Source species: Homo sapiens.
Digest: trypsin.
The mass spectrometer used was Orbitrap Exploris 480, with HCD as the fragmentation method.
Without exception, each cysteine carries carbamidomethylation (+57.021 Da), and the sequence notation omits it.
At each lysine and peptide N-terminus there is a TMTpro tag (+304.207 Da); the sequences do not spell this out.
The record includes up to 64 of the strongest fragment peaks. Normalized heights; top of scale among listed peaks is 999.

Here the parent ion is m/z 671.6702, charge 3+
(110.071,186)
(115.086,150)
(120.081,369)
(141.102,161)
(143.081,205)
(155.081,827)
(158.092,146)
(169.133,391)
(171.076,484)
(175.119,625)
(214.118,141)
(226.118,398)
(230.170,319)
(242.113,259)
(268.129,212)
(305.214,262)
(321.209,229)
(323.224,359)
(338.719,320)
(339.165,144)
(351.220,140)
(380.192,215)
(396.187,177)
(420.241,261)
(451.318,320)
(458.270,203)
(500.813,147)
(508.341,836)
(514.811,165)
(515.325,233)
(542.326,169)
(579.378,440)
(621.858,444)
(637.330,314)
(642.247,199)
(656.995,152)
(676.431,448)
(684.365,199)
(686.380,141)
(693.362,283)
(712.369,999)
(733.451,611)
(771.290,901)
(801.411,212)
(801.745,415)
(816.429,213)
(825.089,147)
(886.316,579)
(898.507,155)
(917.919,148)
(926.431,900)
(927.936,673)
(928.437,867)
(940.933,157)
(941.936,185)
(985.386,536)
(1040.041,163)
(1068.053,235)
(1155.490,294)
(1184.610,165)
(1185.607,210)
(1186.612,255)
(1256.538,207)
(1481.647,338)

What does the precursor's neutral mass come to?
It comes to 2011.989 Da, via (m/z − 1.00728) × 3.

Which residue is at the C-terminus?
Arginine, i.e. R.

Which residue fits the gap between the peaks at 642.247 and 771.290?
It works out to 129.043, which fits glutamate (E) (residue mass 129.043).

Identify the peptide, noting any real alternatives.
1) RAPQTGIVDECCFR [very high, 99%]

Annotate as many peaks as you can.
120.081 [F immonium], 158.092 [y1-NH3], 175.119 [y1], 305.214 [intact tag], 458.270 [b6^2], 514.811 [b7^2], 515.325 [b2-NH3], 621.858 [b9^2], 642.247 [y4], 686.380 [b10^2], 771.290 [y5], 886.316 [y6], 898.507 [b6-NH3], 985.386 [y7], 1155.490 [y9], 1256.538 [y10], 1481.647 [y12]